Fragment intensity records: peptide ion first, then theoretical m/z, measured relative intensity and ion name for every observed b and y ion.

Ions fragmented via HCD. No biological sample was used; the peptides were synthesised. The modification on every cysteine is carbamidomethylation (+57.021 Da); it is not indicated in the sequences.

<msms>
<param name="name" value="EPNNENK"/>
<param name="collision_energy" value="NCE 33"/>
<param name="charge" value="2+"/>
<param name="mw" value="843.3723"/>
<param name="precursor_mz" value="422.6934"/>
<mzs>147.11 227.10 309.65 358.17 618.28 715.34</mzs>
<intensities>51 20 5 9 100 7</intensities>
<assignment>"y1" "b2" "y5^2" "y6^2" "y5" "y6"</assignment>
</msms>

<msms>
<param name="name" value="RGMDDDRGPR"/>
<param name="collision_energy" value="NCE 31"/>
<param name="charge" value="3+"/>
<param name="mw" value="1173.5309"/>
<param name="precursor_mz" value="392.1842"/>
<mzs>136.59 165.10 173.09 175.12 214.13 243.15 272.17 288.12 300.66 329.19 345.17 358.18 423.68 452.19 460.20 481.21 485.29 500.72 509.72 575.22 690.25 1000.43</mzs>
<intensities>1 1 1 17 1 25 3 1 100 31 4 15 1 2 12 1 1 2 6 39 4 1</intensities>
<assignment>"y2^2" "y3^2" "b3^2" "y1" "b2" "y4^2" "y2" "b5^2" "y5^2" "y3" "b3" "y6^2" "b7^2" "b8^2" "b4" "y8^2" "y4" "b9^2" "y9^2" "b5" "b6" "b9"</assignment>
</msms>

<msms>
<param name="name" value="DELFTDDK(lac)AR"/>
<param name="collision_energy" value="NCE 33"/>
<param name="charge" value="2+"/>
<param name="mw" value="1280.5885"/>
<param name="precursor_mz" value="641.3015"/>
<mzs>175.12 245.08 246.16 358.16 446.27 561.30 676.33 777.37 924.44 1037.53</mzs>
<intensities>15 100 3 21 20 23 28 90 90 23</intensities>
<assignment>"y1" "b2" "y2" "b3" "y3" "y4" "y5" "y6" "y7" "y8"</assignment>
</msms>

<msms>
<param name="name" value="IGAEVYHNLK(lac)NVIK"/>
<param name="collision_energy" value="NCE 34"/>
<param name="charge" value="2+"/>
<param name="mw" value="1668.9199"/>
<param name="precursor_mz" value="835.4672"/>
<mzs>147.11 171.11 242.15 260.20 371.19 470.26 473.31 519.31 650.37 656.34 673.42 705.87 750.41 770.38 778.93 900.55 997.51 1037.61 1197.63 1200.67 1299.74 1311.67 1410.74</mzs>
<intensities>93 64 52 71 65 19 18 23 19 38 41 21 100 36 25 77 52 83 48 71 22 49 54</intensities>
<assignment>"y1" "b2" "b3" "y2" "b4" "b5" "y4" "y8^2" "y10^2" "b11^2" "y5" "b12^2" "y12^2" "b7" "y13^2" "y7" "b9" "y8" "b10" "y9" "y10" "b11" "b12"</assignment>
</msms>

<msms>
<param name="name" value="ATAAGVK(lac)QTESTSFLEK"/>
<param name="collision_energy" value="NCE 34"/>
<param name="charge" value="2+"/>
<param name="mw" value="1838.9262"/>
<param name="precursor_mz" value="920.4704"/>
<mzs>147.11 173.09 244.13 276.16 315.17 372.19 389.24 400.22 471.26 536.31 623.34 671.37 685.35 724.39 798.91 811.42 940.46 1041.51 1169.57 1369.68 1451.70 1468.75 1525.77 1596.81 1667.85</mzs>
<intensities>18 20 26 21 10 27 26 15 16 26 33 5 8 26 3 46 29 77 66 100 2 13 34 9 4</intensities>
<assignment>"y1" "b2" "b3" "y2" "b4" "b5" "y3" "b8^2" "b6" "y4" "y5" "b7" "y11^2" "y6" "y14^2" "y7" "y8" "y9" "y10" "y11" "b14" "y12" "y13" "y14" "y15"</assignment>
</msms>

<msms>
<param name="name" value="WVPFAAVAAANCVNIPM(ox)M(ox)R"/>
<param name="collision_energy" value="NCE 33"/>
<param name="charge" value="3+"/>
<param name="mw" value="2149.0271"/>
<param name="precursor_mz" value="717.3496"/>
<mzs>175.12 283.62 286.15 566.24 672.35 679.33 771.42 793.37 892.44</mzs>
<intensities>23 13 21 100 12 8 10 39 9</intensities>
<assignment>"y1" "y4^2" "b2" "y4" "b6" "y5" "b7" "y6" "y7"</assignment>
</msms>

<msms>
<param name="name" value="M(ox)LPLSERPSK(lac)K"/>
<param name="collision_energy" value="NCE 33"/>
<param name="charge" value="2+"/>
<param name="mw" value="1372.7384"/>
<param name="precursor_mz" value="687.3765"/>
<mzs>147.11 261.13 347.23 358.18 452.25 508.79 531.31 557.32 613.86 687.41 816.46 903.49 1016.57 1113.63 1226.71</mzs>
<intensities>8 10 2 8 2 2 5 66 3 14 3 22 10 100 3</intensities>
<assignment>"y1" "b2" "y2" "b3" "y7^2" "y8^2" "y4" "y9^2" "y10^2" "y5" "y6" "y7" "y8" "y9" "y10"</assignment>
</msms>

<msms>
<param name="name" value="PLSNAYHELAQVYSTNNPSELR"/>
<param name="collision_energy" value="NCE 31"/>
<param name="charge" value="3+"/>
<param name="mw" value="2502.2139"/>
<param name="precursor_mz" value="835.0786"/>
<mzs>175.12 209.13 211.14 288.20 298.18 301.17 392.19 412.22 417.25 456.71 483.26 504.28 513.26 548.77 590.78 601.33 612.80 640.32 646.32 662.34 715.37 743.87 783.38 787.39 829.42 894.93 912.42 929.46 930.46 1000.48 1017.50 1025.51 1096.54 1103.53 1108.52 1147.05 1180.56 1203.59 1224.60 1279.63 1323.67 1407.69 1478.72 1486.73</mzs>
<intensities>52 1 21 29 6 6 4 6 6 32 5 4 14 25 1 54 100 4 7 14 18 4 6 6 28 3 13 5 29 5 55 22 22 3 1 1 68 4 27 17 5 6 3 3</intensities>
<assignment>"y1" "y3^2" "b2" "y2" "b3" "y5^2" "b7^2" "b4" "y3" "b8^2" "b5" "y4" "b9^2" "b10^2" "y10^2" "y5" "b11^2" "y11^2" "b6" "b12^2" "y6" "b13^2" "b7" "b14^2" "y7" "b16^2" "b8" "y16^2" "y8" "b18^2" "y9" "b9" "b10" "y19^2" "b20^2" "y20^2" "y10" "y21^2" "b11" "y11" "b12" "y12" "y13" "b13"</assignment>
</msms>

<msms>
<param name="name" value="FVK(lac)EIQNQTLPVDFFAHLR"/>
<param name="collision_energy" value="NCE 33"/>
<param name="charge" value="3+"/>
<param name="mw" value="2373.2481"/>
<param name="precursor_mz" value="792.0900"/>
<mzs>175.12 247.14 288.20 425.26 447.26 466.25 496.30 502.77 530.28 551.30 576.30 580.80 607.84 643.37 689.39 790.44 817.45 905.46 931.49 964.50 1004.53 1059.55 1064.56 1101.58 1160.59 1214.67 1315.72 1443.77 1557.82</mzs>
<intensities>8 6 4 4 17 3 6 1 2 15 15 2 1 8 10 21 6 20 3 1 9 2 1 100 2 12 7 3 2</intensities>
<assignment>"y1" "b2" "y2" "y3" "b3" "b7^2" "y4" "y8^2" "b8^2" "y9^2" "b4" "b9^2" "y10^2" "y5" "b5" "y6" "b6" "y7" "b7" "y16^2" "y8" "b8" "y17^2" "y9" "b9" "y10" "y11" "y12" "y13"</assignment>
</msms>

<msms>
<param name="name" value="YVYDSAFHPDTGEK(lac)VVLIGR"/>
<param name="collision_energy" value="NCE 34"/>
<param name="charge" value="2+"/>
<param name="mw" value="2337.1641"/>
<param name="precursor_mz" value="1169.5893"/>
<mzs>175.12 232.14 263.14 458.31 746.91 1143.67 1355.75</mzs>
<intensities>100 32 28 31 28 54 97</intensities>
<assignment>"y1" "y2" "b2" "y4" "y13^2" "y10" "y12"</assignment>
</msms>